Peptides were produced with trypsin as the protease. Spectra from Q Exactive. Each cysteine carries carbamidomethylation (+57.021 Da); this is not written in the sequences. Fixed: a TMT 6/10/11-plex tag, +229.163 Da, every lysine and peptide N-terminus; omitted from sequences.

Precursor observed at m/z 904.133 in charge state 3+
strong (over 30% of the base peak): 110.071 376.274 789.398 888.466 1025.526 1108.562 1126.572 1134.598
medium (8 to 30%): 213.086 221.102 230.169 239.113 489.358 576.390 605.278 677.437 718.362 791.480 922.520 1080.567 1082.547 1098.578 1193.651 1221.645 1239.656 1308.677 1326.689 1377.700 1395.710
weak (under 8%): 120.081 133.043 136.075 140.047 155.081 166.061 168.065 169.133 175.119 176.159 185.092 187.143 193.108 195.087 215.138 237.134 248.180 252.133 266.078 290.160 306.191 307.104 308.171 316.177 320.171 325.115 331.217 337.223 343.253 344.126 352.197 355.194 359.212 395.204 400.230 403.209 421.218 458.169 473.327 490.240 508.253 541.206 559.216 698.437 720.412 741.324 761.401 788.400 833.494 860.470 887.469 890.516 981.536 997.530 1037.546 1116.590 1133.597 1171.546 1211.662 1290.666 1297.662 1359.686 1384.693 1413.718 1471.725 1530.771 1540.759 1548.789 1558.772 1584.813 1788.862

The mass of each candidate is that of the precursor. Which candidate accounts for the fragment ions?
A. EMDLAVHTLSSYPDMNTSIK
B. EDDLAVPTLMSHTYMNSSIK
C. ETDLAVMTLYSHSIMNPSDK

A.

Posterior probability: 99%
Peak identities: 110.07: imm. H; 136.08: imm. Y; 185.09: PD-CO internal; 187.14: TL-CO internal; 213.09: PD internal; 215.14: TL internal; 221.10: HT-H2O internal; 230.17: whole tag; 237.13: VH internal; 239.11: HT internal; 308.17: AVH internal; 331.22: a1; 344.13: PDM internal; 352.20: HTL internal; 359.21: b1; 376.27: y1; 458.17: PDMN internal; 489.36: y2; 559.22: PDMNT internal; 576.39: y3; 605.28: b3; 677.44: y4; 718.36: b4; 761.40: a5; 789.40: b5; 791.48: y5; 860.47: a6; 888.47: b6; 922.52: y6; 997.53: a7; 1025.53: b7; 1037.55: y7; 1098.58: a8; 1108.56: b8-H2O; 1116.59: y8-H2O; 1126.57: b8; 1134.60: y8; 1211.66: a9; 1221.65: b9-H2O; 1239.66: b9; 1297.66: y9; 1308.68: b10-H2O; 1326.69: b10; 1384.69: y10; 1395.71: b11-H2O; 1413.72: b11; 1471.73: y11; 1558.77: b12-H2O; 1584.81: y12; 1788.86: b14